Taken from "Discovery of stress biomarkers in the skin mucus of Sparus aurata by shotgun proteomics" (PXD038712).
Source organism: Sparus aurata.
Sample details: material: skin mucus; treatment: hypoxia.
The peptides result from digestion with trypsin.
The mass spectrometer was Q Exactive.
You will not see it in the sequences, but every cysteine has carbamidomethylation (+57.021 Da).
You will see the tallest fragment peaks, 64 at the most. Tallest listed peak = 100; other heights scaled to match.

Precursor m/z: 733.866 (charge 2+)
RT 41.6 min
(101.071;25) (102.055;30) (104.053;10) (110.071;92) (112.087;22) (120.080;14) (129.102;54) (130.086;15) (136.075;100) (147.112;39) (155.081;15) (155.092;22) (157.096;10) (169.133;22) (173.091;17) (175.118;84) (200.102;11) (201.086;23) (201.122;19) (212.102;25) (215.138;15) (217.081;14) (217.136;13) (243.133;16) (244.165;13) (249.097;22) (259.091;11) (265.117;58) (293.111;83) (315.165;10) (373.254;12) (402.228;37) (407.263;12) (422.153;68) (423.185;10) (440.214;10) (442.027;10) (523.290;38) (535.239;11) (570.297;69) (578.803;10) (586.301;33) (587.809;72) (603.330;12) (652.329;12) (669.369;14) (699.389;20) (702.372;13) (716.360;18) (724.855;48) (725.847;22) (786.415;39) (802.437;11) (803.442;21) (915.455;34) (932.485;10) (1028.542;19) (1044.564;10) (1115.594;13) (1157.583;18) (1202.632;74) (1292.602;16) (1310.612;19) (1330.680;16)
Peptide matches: {"YEELESLSANRR": 0.99}
Mods: none
Formula: C61H99N19O23
Calculated monoisotopic mass: 1465.7161 Da
Cleavages seen: 7 of 11
Taxon: Sparus aurata
Precursor neutral mass: 1465.717 Da
Order not fixed by the main ion series: S6-L7, S8-R11
Labelled peaks:
102.055	E immonium
112.087	R-NH3 immonium
136.075	Y immonium
175.118	y(1)
201.122	SL internal
215.138	EL-CO internal
217.081	ES internal
243.133	EL internal
259.091	EE internal
265.117	a(2)
293.111	b(2)
402.228	y(7)^2
422.153	b(3)
523.290	y(9)^2
535.239	b(4)
578.803	y(10)-H2O^2
586.301	y(5)-NH3
587.809	y(10)^2
603.330	y(5)
652.329	y(11)^2
699.389	y(6)-NH3
724.855	prec-H2O^2
786.415	y(7)-NH3
803.442	y(7)
915.455	y(8)-NH3
932.485	y(8)
1028.542	y(9)-NH3
1157.583	y(10)-NH3
1292.602	b(11)